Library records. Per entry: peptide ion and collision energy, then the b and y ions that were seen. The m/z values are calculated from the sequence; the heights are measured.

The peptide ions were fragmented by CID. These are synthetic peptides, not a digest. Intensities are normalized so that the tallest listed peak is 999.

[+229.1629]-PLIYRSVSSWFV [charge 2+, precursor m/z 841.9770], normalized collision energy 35
327.22 11 [b1]
440.31 63 [b2]
480.30 21 [b6 2+]
529.83 11 [b7 2+]
538.27 32 [y4]
553.39 74 [b3]
573.35 95 [b8 2+]
616.86 105 [b9 2+]
625.30 42 [y5]
678.87 32 [y11 2+]
709.90 452 [b10 2+]
716.45 53 [b4]
724.37 242 [y6]
783.44 999 [b11 2+]
811.40 63 [y7]
872.56 21 [b5]
959.59 21 [b6]
967.50 42 [y8]
1058.66 32 [b7]
1130.56 95 [y9]
1145.69 21 [b8]
1232.72 74 [b9]
1243.65 74 [y10]
1356.73 21 [y11]
1418.80 63 [b10]

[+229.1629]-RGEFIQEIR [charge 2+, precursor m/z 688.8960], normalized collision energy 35
288.20 629 [y2]
386.27 130 [b1]
416.75 20 [b5 2+]
417.25 30 [y3]
443.29 30 [b2]
480.78 50 [b6 2+]
545.30 260 [y4]
572.34 150 [b3]
601.84 220 [b8 2+]
719.40 30 [b4]
805.46 180 [y6]
832.49 30 [b5]
934.50 30 [y7]
960.55 90 [b6]
991.52 320 [y8]
1089.59 999 [b7]
1202.67 240 [b8]

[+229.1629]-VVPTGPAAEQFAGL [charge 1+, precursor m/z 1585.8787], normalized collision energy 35
535.29 20 [y5]
626.41 110 [b4]
683.43 120 [b5]
735.37 20 [y7]
851.52 190 [b7]
903.46 70 [y9]
922.56 190 [b8]
960.48 120 [y10]
1051.60 390 [b9]
1061.53 20 [y11]
1158.58 999 [y12]
1179.66 400 [b10]
1257.65 310 [y13]
1326.73 500 [b11]
1397.76 609 [b12]
1454.78 260 [b13]

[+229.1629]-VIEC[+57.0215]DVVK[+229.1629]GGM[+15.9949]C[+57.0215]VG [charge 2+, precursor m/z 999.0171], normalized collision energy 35
329.24 190 [b1]
442.32 180 [b2]
571.37 280 [b3]
596.22 40 [y6]
633.82 10 [y10 2+]
701.41 939 [b8 2+]
729.92 250 [b9 2+]
731.40 120 [b4]
758.43 200 [b10 2+]
831.95 280 [b11 2+]
834.90 50 [y13 2+]
846.42 999 [b5]
911.97 569 [b12 2+]
945.49 470 [b6]
953.47 539 [y7]
961.50 549 [b13 2+]
1044.56 490 [b7]
1052.54 180 [y8]
1151.61 519 [y9]
1266.64 90 [y10]
1401.82 280 [b8]
1426.67 220 [y11]
1458.84 40 [b9]
1515.86 50 [b10]
1555.71 180 [y12]
1662.90 30 [b11]
1668.80 210 [y13]
1822.93 10 [b12]

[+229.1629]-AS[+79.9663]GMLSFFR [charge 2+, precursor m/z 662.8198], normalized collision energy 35
301.21 120 [b1]
322.19 60 [y2]
429.22 10 [y7 2+]
468.21 140 [b2]
469.26 120 [y3]
512.72 10 [y8 2+]
525.23 30 [b3]
556.29 280 [y4]
656.27 20 [b4]
669.37 130 [y5]
769.35 220 [b5]
800.41 50 [y6]
856.38 20 [b6]
857.43 999 [y7]
1024.43 60 [y8]
1150.52 60 [b8]

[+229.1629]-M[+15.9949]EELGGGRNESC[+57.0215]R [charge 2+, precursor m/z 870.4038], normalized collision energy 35
422.18 768 [y3]
506.25 307 [b2]
551.22 154 [y4]
553.26 230 [y10 2+]
617.78 384 [y11 2+]
635.29 307 [b3]
659.82 154 [b10 2+]
665.27 307 [y5]
682.30 154 [y12 2+]
703.33 154 [b11 2+]
748.37 307 [b4]
783.35 461 [b12 2+]
805.40 154 [b5]
821.37 999 [y6]
862.42 307 [b6]
935.41 77 [y8]
992.43 154 [y9]
1075.54 77 [b8]
1105.52 692 [y10]
1234.56 384 [y11]
1318.63 538 [b10]
1565.69 77 [b12]

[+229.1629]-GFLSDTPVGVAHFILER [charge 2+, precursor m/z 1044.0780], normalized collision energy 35
417.25 20 [y3]
434.26 130 [b2]
492.78 120 [y8 2+]
530.33 30 [y4]
547.34 130 [b3]
634.38 80 [b4]
669.88 20 [y12 2+]
677.40 100 [y5]
705.88 90 [b12 2+]
749.40 999 [b5]
770.91 50 [y14 2+]
779.42 90 [b13 2+]
814.46 90 [y6]
835.96 70 [b14 2+]
850.45 190 [b6]
885.49 170 [y7]
892.50 40 [b15 2+]
900.99 10 [y16 2+]
947.50 30 [b7]
957.02 60 [b16 2+]
984.56 50 [y8]
1046.57 20 [b8]
1103.59 80 [b9]
1140.65 30 [y10]
1202.66 100 [b10]
1237.71 440 [y11]
1273.70 110 [b11]
1338.75 739 [y12]
1410.76 40 [b12]
1453.78 70 [y13]
1540.81 130 [y14]
1557.83 20 [b13]
1653.90 50 [y15]
1670.91 20 [b14]
1783.99 10 [b15]
1800.96 10 [y16]
1913.04 70 [b16]

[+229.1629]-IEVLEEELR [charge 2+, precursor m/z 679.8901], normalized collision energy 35
288.20 649 [y2]
343.25 160 [b1]
417.25 210 [y3]
444.25 40 [y7 2+]
472.30 350 [b2]
546.29 360 [y4]
571.37 280 [b3]
684.45 180 [b4]
788.41 140 [y6]
813.49 500 [b5]
887.48 270 [y7]
942.53 430 [b6]
1016.53 360 [y8]
1071.58 999 [b7]
1184.66 220 [b8]

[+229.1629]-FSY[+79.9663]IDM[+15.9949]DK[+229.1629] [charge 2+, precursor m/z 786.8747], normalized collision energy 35
376.28 999 [y1]
377.24 370 [b1]
464.27 30 [b2]
491.30 70 [y2]
638.34 539 [y3]
707.30 300 [b3]
753.37 80 [y4]
820.38 100 [b4]
866.45 60 [y5]
935.41 929 [b5]
1082.45 30 [b6]
1109.48 30 [y6]
1196.51 160 [y7]
1197.47 629 [b7]

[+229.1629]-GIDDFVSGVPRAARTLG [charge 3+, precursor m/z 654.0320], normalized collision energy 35
287.19 30 [b1]
372.73 30 [y7 2+]
400.28 50 [b2]
421.25 60 [y8 2+]
446.27 20 [y4]
470.79 20 [y9 2+]
499.30 50 [y10 2+]
515.30 260 [b3]
517.31 30 [y5]
542.81 40 [y11 2+]
588.35 160 [y6]
592.35 50 [y12 2+]
630.33 669 [b4]
665.88 999 [y13 2+]
686.87 30 [b11 2+]
722.39 30 [b12 2+]
723.40 619 [y14 2+]
744.45 20 [y7]
757.91 50 [b13 2+]
777.40 410 [b5]
780.91 70 [y15 2+]
835.96 10 [b14 2+]
837.45 50 [y16 2+]
841.50 40 [y8]
876.47 90 [b6]
886.49 20 [b15 2+]
963.50 30 [b7]
1020.52 160 [b8]
1084.62 10 [y11]
1119.59 50 [b9]

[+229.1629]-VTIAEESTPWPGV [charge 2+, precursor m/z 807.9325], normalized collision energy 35
272.16 539 [y3]
329.24 20 [b1]
458.24 20 [y4]
543.37 20 [b3]
555.29 549 [y5]
614.41 20 [b4]
656.34 50 [y6]
743.37 90 [y7]
872.41 130 [y8]
959.52 60 [b7]
1001.46 20 [y9]
1060.57 889 [b8]
1072.49 10 [y10]
1286.63 20 [y12]
1343.70 999 [b10]